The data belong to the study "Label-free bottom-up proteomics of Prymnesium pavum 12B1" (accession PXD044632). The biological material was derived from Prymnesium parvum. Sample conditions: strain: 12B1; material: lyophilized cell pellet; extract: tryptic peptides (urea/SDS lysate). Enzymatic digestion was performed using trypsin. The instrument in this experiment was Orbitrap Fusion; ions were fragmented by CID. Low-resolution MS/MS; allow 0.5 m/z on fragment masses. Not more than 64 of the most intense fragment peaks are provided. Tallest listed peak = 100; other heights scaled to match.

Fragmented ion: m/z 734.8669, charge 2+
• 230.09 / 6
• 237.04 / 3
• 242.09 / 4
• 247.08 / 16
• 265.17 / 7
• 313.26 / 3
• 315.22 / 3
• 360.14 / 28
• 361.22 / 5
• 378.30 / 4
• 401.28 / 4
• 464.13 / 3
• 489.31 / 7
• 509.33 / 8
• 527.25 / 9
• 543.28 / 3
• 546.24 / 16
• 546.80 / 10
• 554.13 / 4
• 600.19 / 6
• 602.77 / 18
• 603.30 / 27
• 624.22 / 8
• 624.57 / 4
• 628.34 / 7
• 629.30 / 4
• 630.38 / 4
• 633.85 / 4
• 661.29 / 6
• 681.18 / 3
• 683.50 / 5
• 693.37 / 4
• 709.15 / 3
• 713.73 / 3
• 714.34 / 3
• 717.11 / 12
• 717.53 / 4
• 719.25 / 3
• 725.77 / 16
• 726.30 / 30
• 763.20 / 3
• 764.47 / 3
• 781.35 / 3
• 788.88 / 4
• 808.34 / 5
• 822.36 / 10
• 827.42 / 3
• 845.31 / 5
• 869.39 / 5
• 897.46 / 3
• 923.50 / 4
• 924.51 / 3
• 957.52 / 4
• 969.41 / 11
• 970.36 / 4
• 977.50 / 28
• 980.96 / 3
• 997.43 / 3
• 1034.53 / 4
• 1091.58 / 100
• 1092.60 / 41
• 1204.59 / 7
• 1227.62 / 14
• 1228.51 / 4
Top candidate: YTLPADAIDFNTK (high, 99%)
Chemical formula: C67H101N15O22
Bond coverage: 6 of 12
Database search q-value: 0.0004
Taxon: Prymnesium parvum
Precursor neutral mass: 1467.719 Da
Order not shown by the fragments: Y1-T2, P4-A5, A7-I8, F10-K13
Explained peaks:
| m/z | ion |
|---|---|
| 509.33 | y4 |
| 624.22 | y5 |
| 808.34 | y7 |
| 923.50 | y8 |
| 1091.58 | y10 |
| 603.30 | y11++ |
| 265.17 | b2 |
| 378.30 | b3 |
| 546.24 | b5 |
| 661.29 | b6 |
| 845.31 | b8 |
| 230.09 | y2-H2O |
| 719.25 | y6-H2O |
| 977.50 | y9-NH3 |
| 247.08 | b2-H2O |
| 360.14 | b3-H2O |
| 714.34 | b7-H2O |
| 827.42 | b8-H2O |
| 237.04 | a2 |
| 725.77 | parent-H2O++ |
| 361.22 | b3-H2O iso1 |
| 1092.60 | y10 iso1 |